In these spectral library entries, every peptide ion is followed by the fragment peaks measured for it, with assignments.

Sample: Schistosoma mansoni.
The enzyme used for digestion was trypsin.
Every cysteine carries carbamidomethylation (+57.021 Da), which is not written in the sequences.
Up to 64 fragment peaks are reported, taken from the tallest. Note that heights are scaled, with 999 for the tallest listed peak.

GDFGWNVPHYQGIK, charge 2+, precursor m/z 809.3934
120.081 396 "immonium F", 129.102 95 "y1-H2O", 130.086 77 "y1-NH3", 136.075 79 "immonium Y", 147.113 101 "y1", 159.091 310 "immonium W", 173.128 37, 186.124 46, 187.144 172, 201.123 29
205.097 34 "int FG", 207.124 36 "int PH-CO", 215.139 42, 216.113 40 "int GW-CO", 233.128 29, 235.119 288 "int PH", 244.108 102 "int GW", 259.122 41, 284.102 43, 292.129 61 "a3"
301.129 103 "int WN", 301.185 30, 314.113 68, 317.218 104 "y3", 320.124 47 "b3", 349.150 100 "a4", 358.151 67 "int GWN", 359.131 37 "b4-H2O", 373.165 28, 377.145 74 "b4"
391.174 34 "int FGW", 398.181 83 "int PHY", 427.266 46 "y4-H2O", 428.249 85 "y4-NH3", 431.191 36, 445.277 115 "y4", 448.256 35, 461.181 34, 489.265 29, 505.219 43 "int FGWN"
518.206 35, 526.241 119 "int PHYQ", 535.228 82 "a5", 549.209 45, 563.221 43 "b5", 583.262 139 "int PHYQG", 599.296 36, 600.290 28, 608.339 349 "y5", 660.245 42 "b6-NH3"
668.353 97, 677.265 28 "b6", 696.345 217 "int PHYQGI", 745.397 184 "y6", 759.297 32, 776.335 33 "b7", 824.449 48, 825.432 43, 842.451 999 "y7", 941.521 115 "y8"
1038.526 31 "y9-NH3", 1055.560 131 "y9", 1180.577 89, 1298.660 32 "y11"
Est. probability: 98%

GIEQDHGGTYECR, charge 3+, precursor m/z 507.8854
110.072 287 "immonium H", 112.087 15 "immonium R-NH3", 129.066 59, 129.102 102, 136.076 94 "immonium Y", 143.118 999 "a2", 147.077 21, 147.113 16, 158.093 31 "y1-NH3", 171.113 109 "b2"
175.119 85 "y1", 195.088 32 "int HG", 198.906 26, 212.103 11, 225.098 49 "int DH-CO", 226.082 21, 236.068 11, 240.098 59, 253.093 59 "int DH", 266.162 10
318.124 55 "y2-NH3", 335.149 219 "y2", 355.126 15, 364.126 23, 414.214 19, 431.238 36, 446.182 24 "y3-H2O", 447.164 29 "y3-NH3", 464.191 222 "y3", 482.201 11
492.184 74, 510.196 13 "int EQDH", 515.284 20, 546.264 10, 549.206 38, 567.217 16, 606.231 22, 627.256 97 "y4", 643.316 140, 645.261 11
689.266 26, 705.336 10, 707.271 22, 723.345 36, 728.307 43 "y5", 740.370 73, 756.413 12, 767.315 11 "y6-H2O", 768.304 10 "y6-NH3", 785.325 236 "y6"
824.334 62 "y7-H2O", 842.346 861 "y7", 852.328 14, 870.341 19, 979.405 209 "y8", 999.381 25, 1017.392 14, 1094.435 100 "y9", 1333.524 89 "y11-H2O"
Est. probability: 99%

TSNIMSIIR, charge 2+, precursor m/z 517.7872
72.081 151, 74.061 238 "a1", 79.646 20, 80.498 33, 84.045 199, 84.081 173, 86.097 563 "immonium L/I", 87.056 491 "immonium N", 88.040 21, 98.060 34
101.071 66, 102.055 112, 104.053 45 "immonium M", 110.072 108, 116.071 94, 120.081 375, 129.102 173, 130.086 24, 136.076 140, 143.082 52
147.113 71, 158.093 20 "y1-NH3", 161.092 185 "a2", 175.119 208 "y1", 187.145 65, 189.087 83 "b2", 200.139 161 "int NI-CO", 201.124 84 "int SI", 202.083 44 "int SN", 218.150 23
228.134 51 "int NI", 229.119 25, 244.166 40, 270.145 20, 271.177 92 "y2-NH3", 285.120 44 "b3-H2O", 288.203 55 "y2", 300.156 33, 303.130 101 "b3", 314.154 46
317.175 22, 321.127 38, 353.183 44, 388.220 52, 398.129 19, 398.154 36, 398.290 19, 401.288 54 "y3", 437.291 39, 488.319 434 "y4"
548.233 65, 601.350 30 "y5-H2O", 602.331 21 "y5-NH3", 614.362 89, 619.360 999 "y5", 629.344 24, 661.314 21, 713.431 44, 732.444 373 "y6", 829.460 49 "y7-NH3"
846.486 481 "y7", 860.490 27, 933.517 36 "y8", 944.483 26
Est. probability: 99%